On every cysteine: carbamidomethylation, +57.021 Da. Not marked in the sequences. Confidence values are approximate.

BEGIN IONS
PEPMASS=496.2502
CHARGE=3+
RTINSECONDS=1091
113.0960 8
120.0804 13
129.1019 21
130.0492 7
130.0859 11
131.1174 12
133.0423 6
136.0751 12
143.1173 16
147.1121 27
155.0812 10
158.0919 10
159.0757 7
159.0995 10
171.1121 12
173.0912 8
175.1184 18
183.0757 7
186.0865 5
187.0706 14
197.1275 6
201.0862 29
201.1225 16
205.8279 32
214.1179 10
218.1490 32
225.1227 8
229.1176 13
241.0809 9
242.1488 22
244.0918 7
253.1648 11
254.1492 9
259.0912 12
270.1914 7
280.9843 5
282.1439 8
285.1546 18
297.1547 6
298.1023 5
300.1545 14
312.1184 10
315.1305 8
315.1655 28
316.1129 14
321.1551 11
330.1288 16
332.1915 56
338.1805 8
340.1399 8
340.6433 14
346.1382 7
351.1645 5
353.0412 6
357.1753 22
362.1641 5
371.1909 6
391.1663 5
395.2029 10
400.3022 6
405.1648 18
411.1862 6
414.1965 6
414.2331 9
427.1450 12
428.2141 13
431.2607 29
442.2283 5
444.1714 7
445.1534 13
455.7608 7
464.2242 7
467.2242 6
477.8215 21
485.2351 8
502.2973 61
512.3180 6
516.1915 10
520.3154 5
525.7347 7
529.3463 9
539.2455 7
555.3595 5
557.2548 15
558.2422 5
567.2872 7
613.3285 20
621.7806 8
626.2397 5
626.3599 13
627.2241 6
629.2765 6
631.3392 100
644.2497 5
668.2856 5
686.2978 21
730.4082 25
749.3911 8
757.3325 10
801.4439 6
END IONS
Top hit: LQDAEEAVEAVNAK
Conf.: confident, 99%
Elemental formula: C62H103N17O25 | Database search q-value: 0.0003 | Order not fixed by the main ion series: L1-Q2
Fragment assignments: 129.1019 [y(1)-18], 130.0859 [y(1)-17], 143.1173 [int AV-28], 147.1121 [y(1)], 158.0919 [int NA-28], 159.0757 [int DA-28], 171.1121 [int AV], 173.0912 [int AE-28], 183.0757 [int AE-18], 186.0865 [int NA], 187.0706 [int DA], 201.0862 [int AE], 201.1225 [y(2)-17], 214.1179 [int VN], 218.1490 [y(2)], 225.1227 [b(2)-17], 229.1176 [int VE], 241.0809 [int EE-18], 242.1488 [b(2)], 244.0918 [int QD], 259.0912 [int EE], 282.1439 [int EAV-18], 285.1546 [int AVN], 298.1023 [int DAE-18], 300.1545 [int EAV], 312.1184 [int AEE-18], 315.1305 [int QDA], 315.1655 [y(3)-17], 316.1129 [int DAE], 330.1288 [int AEE], 332.1915 [y(3)], 357.1753 [b(3)], 371.1909 [int AVEA], 411.1862 [b(4)-17], 414.1965 [int EAVN], 414.2331 [y(4)-17], 428.2141 [b(4)], 431.2607 [y(4)], 444.1714 [int QDAE], 445.1534 [int DAEE], 502.2973 [y(5)], 539.2455 [b(5)-18], 557.2548 [b(5)], 613.3285 [y(6)-18], 631.3392 [y(6)], 668.2856 [b(6)-18], 686.2978 [b(6)], 730.4082 [y(7)], 757.3325 [b(7)], 801.4439 [y(8)]

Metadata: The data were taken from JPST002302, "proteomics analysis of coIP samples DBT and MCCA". Sample organism: Mus musculus. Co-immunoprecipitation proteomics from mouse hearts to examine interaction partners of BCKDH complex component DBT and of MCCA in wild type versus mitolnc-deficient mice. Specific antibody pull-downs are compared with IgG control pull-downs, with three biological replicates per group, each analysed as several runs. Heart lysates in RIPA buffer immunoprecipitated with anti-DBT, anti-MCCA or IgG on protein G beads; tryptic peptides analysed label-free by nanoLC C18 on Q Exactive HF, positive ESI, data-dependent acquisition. Conditions of this sample: treatment: anti-MCCA antibody pull-down. Digestion protease: trypsin. Note that fragmentation was by HCD.